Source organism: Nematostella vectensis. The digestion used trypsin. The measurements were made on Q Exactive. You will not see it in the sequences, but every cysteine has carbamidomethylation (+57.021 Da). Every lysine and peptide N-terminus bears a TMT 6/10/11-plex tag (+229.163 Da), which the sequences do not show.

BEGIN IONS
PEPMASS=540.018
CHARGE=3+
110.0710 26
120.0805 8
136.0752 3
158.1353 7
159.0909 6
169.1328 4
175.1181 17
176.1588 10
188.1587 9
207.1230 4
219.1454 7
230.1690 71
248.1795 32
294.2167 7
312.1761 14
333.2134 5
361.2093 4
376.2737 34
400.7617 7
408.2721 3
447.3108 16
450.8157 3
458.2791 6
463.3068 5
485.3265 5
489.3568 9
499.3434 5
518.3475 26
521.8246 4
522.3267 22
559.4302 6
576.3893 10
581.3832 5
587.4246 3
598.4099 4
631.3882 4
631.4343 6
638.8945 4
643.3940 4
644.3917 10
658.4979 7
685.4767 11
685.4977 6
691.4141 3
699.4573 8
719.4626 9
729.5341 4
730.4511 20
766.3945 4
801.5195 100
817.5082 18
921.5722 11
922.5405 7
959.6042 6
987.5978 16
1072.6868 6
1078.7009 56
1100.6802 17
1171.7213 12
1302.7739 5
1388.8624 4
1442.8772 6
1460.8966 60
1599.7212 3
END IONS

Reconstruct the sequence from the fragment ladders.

The neutral mass is 1617.032 Da for the 3+ precursor at m/z 540.018.

y fragments, read from the C-terminus, starting with one water and one proton (19.018):
y1 376.2737: +357.2559 = K(+229.16)
y2 447.3108: +71.0371 = A
y3 518.3475: +71.0367 = A
y4 631.4343: +113.0868 = L/I
y5 817.5082: +186.0739 = W
What is left from the last y ion to MH+: 800.53 = a gap (residues unknown)

b series, read from the N-terminus, starting from a proton (1.007):
b1 587.4246: +586.4173 = K(+229.16) with the terminal +229.16
b3 801.5195: +214.0949 = a gap (could be D + V, in either order)
b4 987.5978: +186.0783 = W
b5 1100.6802: +113.0824 = L/I
b6 1171.7213: +71.0411 = A
Delta (MH+ - H2O - last b): 428.31 = a gap (could be A + K(+229.16), in either order)

Sequence with mass gaps: K[214.0949 Da]WLAAK. L = Leu or Ile.

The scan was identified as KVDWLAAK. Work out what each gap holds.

VD accounts for the 214.0949 gap (calc. 214.095).
Peptide mass: 1617.022 Da (calculated).

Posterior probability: 90%
Assignments:
159.0909 → imm. W
230.1690 → whole tag
294.2167 → b1²⁺
376.2737 → y1
447.3108 → y2
518.3475 → y3
559.4302 → a1
587.4246 → b1
631.4343 → y4
658.4979 → a2
801.5195 → b3
817.5082 → y5
959.6042 → a4
987.5978 → b4
1072.6868 → a5
1100.6802 → b5
1171.7213 → b6